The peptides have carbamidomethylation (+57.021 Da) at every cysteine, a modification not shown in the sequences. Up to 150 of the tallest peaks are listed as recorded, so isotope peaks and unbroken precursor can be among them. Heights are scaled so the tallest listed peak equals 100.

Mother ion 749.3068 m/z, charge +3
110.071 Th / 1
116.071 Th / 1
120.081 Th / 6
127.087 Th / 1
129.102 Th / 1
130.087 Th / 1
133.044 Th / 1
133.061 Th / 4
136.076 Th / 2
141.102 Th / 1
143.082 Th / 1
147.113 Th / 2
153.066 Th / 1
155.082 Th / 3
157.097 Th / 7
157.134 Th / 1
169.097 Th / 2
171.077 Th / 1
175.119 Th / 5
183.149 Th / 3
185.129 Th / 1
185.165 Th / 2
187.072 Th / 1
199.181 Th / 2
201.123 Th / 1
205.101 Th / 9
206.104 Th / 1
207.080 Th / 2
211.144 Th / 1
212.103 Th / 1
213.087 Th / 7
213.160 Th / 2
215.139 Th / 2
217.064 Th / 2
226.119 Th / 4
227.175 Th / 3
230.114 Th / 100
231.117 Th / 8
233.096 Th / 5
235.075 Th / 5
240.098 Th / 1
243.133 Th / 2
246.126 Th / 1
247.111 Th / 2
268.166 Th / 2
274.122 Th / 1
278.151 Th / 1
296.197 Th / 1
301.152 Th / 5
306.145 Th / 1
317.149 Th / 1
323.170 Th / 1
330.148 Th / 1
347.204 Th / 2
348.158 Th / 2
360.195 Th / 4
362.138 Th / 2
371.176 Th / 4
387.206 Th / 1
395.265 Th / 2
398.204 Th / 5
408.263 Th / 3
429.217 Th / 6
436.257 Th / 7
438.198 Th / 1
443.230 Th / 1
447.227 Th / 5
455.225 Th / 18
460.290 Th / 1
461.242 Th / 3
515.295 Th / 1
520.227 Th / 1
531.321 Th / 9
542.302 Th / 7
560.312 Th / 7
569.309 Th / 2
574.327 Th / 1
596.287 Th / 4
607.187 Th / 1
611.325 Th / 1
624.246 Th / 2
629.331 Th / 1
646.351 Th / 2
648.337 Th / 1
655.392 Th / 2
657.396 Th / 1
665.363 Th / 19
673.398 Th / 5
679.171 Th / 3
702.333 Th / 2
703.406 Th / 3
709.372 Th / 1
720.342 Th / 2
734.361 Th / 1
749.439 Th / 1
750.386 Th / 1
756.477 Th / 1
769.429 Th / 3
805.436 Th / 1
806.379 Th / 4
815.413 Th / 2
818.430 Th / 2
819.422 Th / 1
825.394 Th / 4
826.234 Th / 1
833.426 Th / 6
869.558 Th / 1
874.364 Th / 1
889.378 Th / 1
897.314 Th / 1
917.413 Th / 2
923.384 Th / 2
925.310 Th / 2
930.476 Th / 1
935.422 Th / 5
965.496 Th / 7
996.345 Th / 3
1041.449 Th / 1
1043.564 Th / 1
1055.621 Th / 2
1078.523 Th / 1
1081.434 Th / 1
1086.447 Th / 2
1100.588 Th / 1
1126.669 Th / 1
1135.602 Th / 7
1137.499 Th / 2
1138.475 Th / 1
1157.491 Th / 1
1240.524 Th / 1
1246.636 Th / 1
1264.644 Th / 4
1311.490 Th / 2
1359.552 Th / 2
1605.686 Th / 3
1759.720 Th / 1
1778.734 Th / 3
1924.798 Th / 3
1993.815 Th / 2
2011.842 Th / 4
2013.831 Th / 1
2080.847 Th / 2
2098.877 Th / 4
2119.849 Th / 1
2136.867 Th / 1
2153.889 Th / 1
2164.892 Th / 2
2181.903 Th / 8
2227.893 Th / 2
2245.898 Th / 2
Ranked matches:
* M[Oxidation]SSFGDFVAISDECDAITAR plus a calcium ion in place of two protons (+37.947 Da), site not determined, probability 0.90
Measured neutral mass: 2244.899 Da
Assignments:
120.081: imm F
133.044: imm C(cam)
171.077: b2-CH4SO+
175.119: y1+
207.080: a2+
217.064: b2-H2O+
235.075: b2+
347.204: y3+
460.290: y4+
531.321: y5+
629.331: y6-NH3+
646.351: y6+
679.171: b6+
702.333: y13-NH3++
806.379: y7+
826.234: b7+
889.378: y16++
897.314: a8+
917.413: y8-H2O+
925.310: b8+
935.422: y8+
996.345: b9+
1137.499: y10+
1311.490: b12+
1759.720: y16-H2O+
1924.798: y17+
1993.815: y18-H2O+
2011.842: y18+
2080.847: y19-H2O+
2098.877: y19+
2245.898: precursor+

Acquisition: Species in the dataset: Spodoptera frugiperda and Trichoplusia ni. Sample conditions: strain: Sf21; material: cells; extract: tryptic peptides, high pH reversed-phase prefractionated; method: MaxQuant Andromeda peak list, HCD FTMS. Enzyme: trypsin. Fragment m/z values are singly charged equivalents where a charge could be assigned, and as recorded otherwise.